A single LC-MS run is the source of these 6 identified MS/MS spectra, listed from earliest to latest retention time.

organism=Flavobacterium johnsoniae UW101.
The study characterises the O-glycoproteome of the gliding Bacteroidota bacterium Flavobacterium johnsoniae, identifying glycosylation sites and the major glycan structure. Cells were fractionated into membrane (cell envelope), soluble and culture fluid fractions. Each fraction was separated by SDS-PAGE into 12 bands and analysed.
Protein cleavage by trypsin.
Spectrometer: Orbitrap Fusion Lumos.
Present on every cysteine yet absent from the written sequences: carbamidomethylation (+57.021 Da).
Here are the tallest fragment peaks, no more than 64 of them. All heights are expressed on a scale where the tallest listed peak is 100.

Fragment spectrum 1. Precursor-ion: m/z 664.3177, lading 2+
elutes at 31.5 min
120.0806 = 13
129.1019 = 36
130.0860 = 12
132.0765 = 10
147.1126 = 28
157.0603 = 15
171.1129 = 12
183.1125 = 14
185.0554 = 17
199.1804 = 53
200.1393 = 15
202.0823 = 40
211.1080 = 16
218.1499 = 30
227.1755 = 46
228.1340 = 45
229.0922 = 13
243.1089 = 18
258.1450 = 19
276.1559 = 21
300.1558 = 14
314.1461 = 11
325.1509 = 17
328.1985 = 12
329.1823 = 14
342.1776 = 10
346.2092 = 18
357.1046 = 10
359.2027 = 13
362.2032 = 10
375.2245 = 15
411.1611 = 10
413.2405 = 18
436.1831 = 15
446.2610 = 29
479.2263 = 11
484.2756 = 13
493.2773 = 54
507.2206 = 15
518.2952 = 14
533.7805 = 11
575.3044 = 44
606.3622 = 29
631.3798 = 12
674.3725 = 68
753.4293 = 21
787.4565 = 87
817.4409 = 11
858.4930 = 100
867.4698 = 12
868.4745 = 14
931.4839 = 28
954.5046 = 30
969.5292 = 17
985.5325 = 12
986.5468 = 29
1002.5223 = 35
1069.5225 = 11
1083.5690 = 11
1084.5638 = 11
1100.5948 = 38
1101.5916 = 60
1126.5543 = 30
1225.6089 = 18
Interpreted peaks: 147.1126 = y1 +K, 218.1499 = y2 +A, 346.2092 = y3 +Q, 493.2773 = y4 +F, 606.3622 = y5 +I, 753.4293 = y6 +F, 867.4698 = y7 +N, 954.5046 = y8 +S, 1069.5225 = y9 +D, 1126.5543 = y10 +G, 202.0823 = b2 +SN, 129.1019 = y1-H2O, 130.0860 = y1-NH3, 200.1393 = y2-H2O, 328.1985 = y3-H2O, 329.1823 = y3-NH3, 185.0554 = b2-NH3, 357.1046 = b4-NH3, 120.0806 = Imm-F
Match: SNGDSNFIFQAK
Chance of being right: 0.99
PTMs: none
Calculated mass: 1326.6204 Da
Apparently also in the isolation window: LNNQAIVEAVEK [z=2] - 228.1340 = b2, 276.1559 = y2, 342.1776 = b3, 375.2245 = y3, 446.2610 = y4, 575.3044 = y5, 674.3725 = y6, 787.4565 = y7, 858.4930 = y8, 986.5468 = y9, 1100.5948 = y10

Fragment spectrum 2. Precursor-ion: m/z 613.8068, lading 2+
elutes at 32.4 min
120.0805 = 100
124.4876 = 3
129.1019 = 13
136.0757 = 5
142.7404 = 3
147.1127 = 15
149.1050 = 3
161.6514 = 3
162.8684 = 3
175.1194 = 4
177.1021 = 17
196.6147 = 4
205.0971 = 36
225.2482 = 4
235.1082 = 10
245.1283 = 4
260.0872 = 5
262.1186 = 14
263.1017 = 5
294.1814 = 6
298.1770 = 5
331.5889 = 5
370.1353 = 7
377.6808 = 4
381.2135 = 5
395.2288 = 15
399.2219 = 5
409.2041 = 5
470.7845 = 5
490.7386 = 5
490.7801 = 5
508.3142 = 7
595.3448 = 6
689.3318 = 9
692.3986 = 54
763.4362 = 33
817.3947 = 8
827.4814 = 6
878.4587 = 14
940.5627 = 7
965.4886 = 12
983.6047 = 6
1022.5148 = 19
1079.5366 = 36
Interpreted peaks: 147.1127 = y1 +K, 294.1814 = y2 +F, 395.2288 = y3 +T, 508.3142 = y4 +I, 595.3448 = y5 +S, 692.3986 = y6 +P, 763.4362 = y7 +A, 878.4587 = y8 +D, 965.4886 = y9 +S, 1022.5148 = y10 +G, 1079.5366 = y11 +G, 205.0971 = b2 +FG, 262.1186 = b3 +G, 129.1019 = y1-H2O, 177.1021 = a2, 260.0872 = internal-GSD, 298.1770 = internal-PSI, 399.2219 = internal-PSIT, 120.0805 = Imm-F
Match: FGGSDAPSITFK
Chance of being right: 0.99
PTMs: none
Calculated mass: 1225.5979 Da

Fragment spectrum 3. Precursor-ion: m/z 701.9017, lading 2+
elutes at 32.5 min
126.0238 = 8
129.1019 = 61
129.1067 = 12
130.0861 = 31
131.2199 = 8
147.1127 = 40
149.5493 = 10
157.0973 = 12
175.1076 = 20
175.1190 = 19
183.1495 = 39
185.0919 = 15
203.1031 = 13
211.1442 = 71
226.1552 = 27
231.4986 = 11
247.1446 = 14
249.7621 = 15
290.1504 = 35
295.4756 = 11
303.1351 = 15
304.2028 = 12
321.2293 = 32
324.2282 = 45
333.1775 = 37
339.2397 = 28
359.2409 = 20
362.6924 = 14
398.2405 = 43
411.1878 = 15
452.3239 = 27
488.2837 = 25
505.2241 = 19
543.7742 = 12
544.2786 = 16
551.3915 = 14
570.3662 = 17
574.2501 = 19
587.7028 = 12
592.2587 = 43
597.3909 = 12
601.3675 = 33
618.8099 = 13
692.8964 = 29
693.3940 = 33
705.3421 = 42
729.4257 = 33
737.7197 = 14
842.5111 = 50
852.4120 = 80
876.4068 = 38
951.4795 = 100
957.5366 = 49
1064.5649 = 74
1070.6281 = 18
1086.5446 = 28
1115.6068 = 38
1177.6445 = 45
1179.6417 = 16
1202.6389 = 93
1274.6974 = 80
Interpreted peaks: 147.1127 = y1 +K, 333.1775 = y3 +GE, 505.2241 = y5 +GD, 592.2587 = y6 +S, 705.3421 = y7 +I, 852.4120 = y8 +F, 951.4795 = y9 +V, 1064.5649 = y10 +I, 1177.6445 = y11 +L, 1274.6974 = y12 +P, 226.1552 = b2 +KP, 339.2397 = b3 +L, 452.3239 = b4 +I, 551.3915 = b5 +V, 1070.6281 = b10, 129.1019 = y1-H2O, 130.0861 = y1-NH3, 574.2501 = y6-H2O, 321.2293 = b3-H2O, 692.8964 = prec-H2O++, 693.3940 = prec-NH3++, 183.1495 = internal-PL-CO, 211.1442 = internal-PL, 247.1446 = internal-VF, 324.2282 = internal-PLI, 570.3662 = internal-PLIVF
Match: KPLIVFISGDGEK
Chance of being right: 0.99
PTMs: none
Calculated mass: 1401.7868 Da
Apparently also in the isolation window: TTSGTDLQIEALR [z=2] - 175.1190 = y1, 203.1031 = b2, 359.2409 = y3, 488.2837 = y4, 601.3675 = y5, 729.4257 = y6, 842.5111 = y7, 957.5366 = y8, 1115.6068 = y10, 1202.6389 = y11

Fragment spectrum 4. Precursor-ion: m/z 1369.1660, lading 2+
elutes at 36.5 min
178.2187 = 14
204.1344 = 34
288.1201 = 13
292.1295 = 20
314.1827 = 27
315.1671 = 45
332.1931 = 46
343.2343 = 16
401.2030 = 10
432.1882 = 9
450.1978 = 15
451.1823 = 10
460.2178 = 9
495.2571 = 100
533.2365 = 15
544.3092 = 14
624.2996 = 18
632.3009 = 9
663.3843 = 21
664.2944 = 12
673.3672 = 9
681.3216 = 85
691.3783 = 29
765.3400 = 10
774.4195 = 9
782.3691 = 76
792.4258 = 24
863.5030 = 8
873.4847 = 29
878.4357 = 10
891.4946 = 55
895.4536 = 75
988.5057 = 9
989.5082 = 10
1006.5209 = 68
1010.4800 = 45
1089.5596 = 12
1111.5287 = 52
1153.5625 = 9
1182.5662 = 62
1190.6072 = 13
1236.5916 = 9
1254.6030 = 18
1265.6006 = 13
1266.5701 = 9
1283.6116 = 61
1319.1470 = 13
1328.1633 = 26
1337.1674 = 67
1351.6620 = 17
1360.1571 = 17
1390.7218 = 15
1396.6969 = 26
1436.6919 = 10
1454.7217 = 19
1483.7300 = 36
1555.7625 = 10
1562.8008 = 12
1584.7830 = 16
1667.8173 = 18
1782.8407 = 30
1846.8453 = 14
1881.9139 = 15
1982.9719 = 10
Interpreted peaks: 204.1344 = y2 +GK, 332.1931 = y3 +Q, 495.2571 = y4 +Y, 624.2996 = y5 +E, 681.3216 = y6 +G, 782.3691 = y7 +T, 895.4536 = y8 +L, 1010.4800 = y9 +D, 1111.5287 = y10 +T, 1182.5662 = y11 +A, 1283.6116 = y12 +T, 1396.6969 = y13 +L, 1483.7300 = y14 +S, 1584.7830 = y15 +T, 1846.8453 = y17 +DM[Oxidation], 343.2343 = b3 +KLT, 544.3092 = b6 +GGS, 691.3783 = b7 +F, 792.4258 = b8 +T, 891.4946 = b9 +V, 1006.5209 = b10 +D, 1153.5625 = b11 +M[Oxidation], 1254.6030 = b12 +T, 1454.7217 = b14 +SL, 1555.7625 = b15 +T, 314.1827 = y3-H2O, 315.1671 = y3-NH3, 664.2944 = y6-NH3, 765.3400 = y7-NH3, 1265.6006 = y12-H2O, 1667.8173 = y16-CH4SO, 1782.8407 = y17-CH4SO, 1881.9139 = y18-CH4SO, 673.3672 = b7-H2O, 774.4195 = b8-H2O, 873.4847 = b9-H2O, 988.5057 = b10-H2O, 1089.5596 = b11-CH4SO, 1190.6072 = b12-CH4SO, 1236.5916 = b12-H2O, 1390.7218 = b14-CH4SO, 1562.8008 = b16-CH4SO, 663.3843 = a7, 863.5030 = a9, 1337.1674 = prec-CH4SO++, 1360.1571 = prec-H2O++, 288.1201 = internal-ATD, 292.1295 = internal-YQ, 401.2030 = internal-ATDL, 451.1823 = internal-TGEY, 989.5082 = b10-H2O isotope
Match: KLTGGSFTVDM[Oxidation]TSLTATDLTGEYQGK
Chance of being right: 0.99
PTMs: oxidation on M11
Calculated mass: 2736.3164 Da

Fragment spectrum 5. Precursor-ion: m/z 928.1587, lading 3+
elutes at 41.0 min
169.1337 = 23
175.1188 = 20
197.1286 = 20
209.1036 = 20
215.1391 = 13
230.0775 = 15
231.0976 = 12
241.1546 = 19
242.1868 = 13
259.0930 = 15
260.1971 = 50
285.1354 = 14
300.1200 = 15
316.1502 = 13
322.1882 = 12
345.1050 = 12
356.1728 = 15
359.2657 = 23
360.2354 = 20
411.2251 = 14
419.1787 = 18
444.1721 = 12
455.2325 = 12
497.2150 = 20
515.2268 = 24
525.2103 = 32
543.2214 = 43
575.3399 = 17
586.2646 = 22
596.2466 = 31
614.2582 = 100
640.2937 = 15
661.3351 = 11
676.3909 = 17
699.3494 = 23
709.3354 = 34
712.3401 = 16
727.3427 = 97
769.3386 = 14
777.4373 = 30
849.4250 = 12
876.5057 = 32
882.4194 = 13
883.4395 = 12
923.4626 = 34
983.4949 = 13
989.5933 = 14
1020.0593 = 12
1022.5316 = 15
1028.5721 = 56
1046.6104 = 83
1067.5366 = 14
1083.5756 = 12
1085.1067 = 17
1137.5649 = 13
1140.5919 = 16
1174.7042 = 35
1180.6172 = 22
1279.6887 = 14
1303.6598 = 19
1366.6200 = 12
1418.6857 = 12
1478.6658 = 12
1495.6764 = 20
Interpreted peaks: 260.1971 = y2 +IK, 359.2657 = y3 +V, 575.3399 = y5 +TD, 676.3909 = y6 +T, 777.4373 = y7 +T, 876.5057 = y8 +V, 989.5933 = y9 +I, 1046.6104 = y10 +G, 1174.7042 = y11 +K, 1028.5721 = y19++, 1085.1067 = y20++ +L, 259.0930 = b2 +EE, 543.2214 = b4 +FH, 614.2582 = b5 +A, 727.3427 = b6 +L, 923.4626 = b8 +PV, 1022.5316 = b9 +V, 1137.5649 = b10 +D, 1366.6200 = b12 +ND, 1495.6764 = b13 +E, 242.1868 = y2-H2O, 1020.0593 = y19-NH3++, 525.2103 = b4-H2O, 596.2466 = b5-H2O, 709.3354 = b6-H2O, 231.0976 = a2, 515.2268 = a4, 586.2646 = a5, 699.3494 = a6, 169.1337 = internal-PV-CO, 197.1286 = internal-PV, 209.1036 = internal-HA, 230.0775 = internal-DN, 285.1354 = internal-FH, 316.1502 = internal-TDV, 322.1882 = internal-HAL, 345.1050 = internal-DND, 356.1728 = internal-FHA, 411.2251 = internal-PVVD, 419.1787 = internal-TTTD, 444.1721 = internal-VDND, 640.2937 = internal-PVVDND
Match: EEFHALPVVDNDELKGIVTTTDVIK
Chance of being right: 0.99
PTMs: none
Calculated mass: 2781.4436 Da

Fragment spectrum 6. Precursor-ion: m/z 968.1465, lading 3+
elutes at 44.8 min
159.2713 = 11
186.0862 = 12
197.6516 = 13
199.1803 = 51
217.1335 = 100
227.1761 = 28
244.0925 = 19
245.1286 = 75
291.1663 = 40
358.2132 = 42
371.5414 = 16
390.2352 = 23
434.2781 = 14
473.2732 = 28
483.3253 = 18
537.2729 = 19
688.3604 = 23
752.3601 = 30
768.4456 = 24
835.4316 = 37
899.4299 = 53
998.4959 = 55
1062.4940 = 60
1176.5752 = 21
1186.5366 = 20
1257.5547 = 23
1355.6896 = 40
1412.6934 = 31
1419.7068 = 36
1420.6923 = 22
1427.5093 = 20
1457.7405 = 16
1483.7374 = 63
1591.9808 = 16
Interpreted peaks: 291.1663 = y3 +GSK, 390.2352 = y4 +V, 537.2729 = y5 +M[Oxidation], 752.3601 = y7 +SQ, 899.4299 = y8 +F, 1062.4940 = y9 +Y, 1419.7068 = y12 +PFL, 227.1761 = b2 +II, 768.4456 = b7, 1355.6896 = b12, 1412.6934 = b13 +G, 1483.7374 = b14 +A, 473.2732 = y5-CH4SO, 688.3604 = y7-CH4SO, 835.4316 = y8-CH4SO, 998.4959 = y9-CH4SO, 199.1803 = a2, 186.0862 = internal-NA, 217.1335 = internal-PF-CO, 244.0925 = internal-EN, 245.1286 = internal-PF, 358.2132 = internal-PFL
Match: IILGYAHSWENAGAPFLYFSQM[Oxidation]VGSK
Chance of being right: 0.90
PTMs: oxidation on M22
Calculated mass: 2901.4160 Da